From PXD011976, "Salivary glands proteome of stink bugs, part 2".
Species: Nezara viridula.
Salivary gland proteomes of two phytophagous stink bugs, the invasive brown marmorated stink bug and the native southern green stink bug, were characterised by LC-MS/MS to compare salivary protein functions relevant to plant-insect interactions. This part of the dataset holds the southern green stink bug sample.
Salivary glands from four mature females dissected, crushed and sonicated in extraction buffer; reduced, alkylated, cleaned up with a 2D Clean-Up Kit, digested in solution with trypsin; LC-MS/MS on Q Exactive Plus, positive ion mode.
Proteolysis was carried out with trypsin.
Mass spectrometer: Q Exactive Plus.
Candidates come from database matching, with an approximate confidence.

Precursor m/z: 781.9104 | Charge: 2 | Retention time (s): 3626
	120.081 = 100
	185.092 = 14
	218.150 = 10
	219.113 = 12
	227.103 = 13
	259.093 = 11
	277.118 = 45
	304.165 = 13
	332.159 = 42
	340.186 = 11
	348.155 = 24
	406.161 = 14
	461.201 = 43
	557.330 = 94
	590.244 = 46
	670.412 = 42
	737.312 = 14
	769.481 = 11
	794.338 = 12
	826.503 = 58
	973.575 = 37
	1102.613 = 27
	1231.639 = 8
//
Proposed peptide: [Acetyl]-AAFEEFGVLPEIAK
Conf.: 0.99
Close rivals: none
Modifications: acetylation on the N-terminus; Formula: C74H111N15O22; Theoretical neutral mass: 1561.8028 Da; Bonds covered: 9 of 13; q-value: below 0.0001; Species: Nezara viridula; Observed mass: 1561.806 Da; Residues whose order the peaks leave open: A1-A2, P10-I12, A13-K14
Annotation: 218.150 is y2 | 557.330 is y5 | 670.412 is y6 | 769.481 is y7 | 826.503 is y8 | 973.575 is y9 | 1102.613 is y10 | 185.092 is b2 | 332.159 is b3 | 461.201 is b4 | 590.244 is b5 | 737.312 is b6 | 794.338 is b7 | 304.165 is a3 | 219.113 is int AF | 227.103 is int PE | 259.093 is int EE | 277.118 is int FE | 340.186 is int LPE | 348.155 is int AFE | 406.161 is int FEE | 120.081 is imm(F)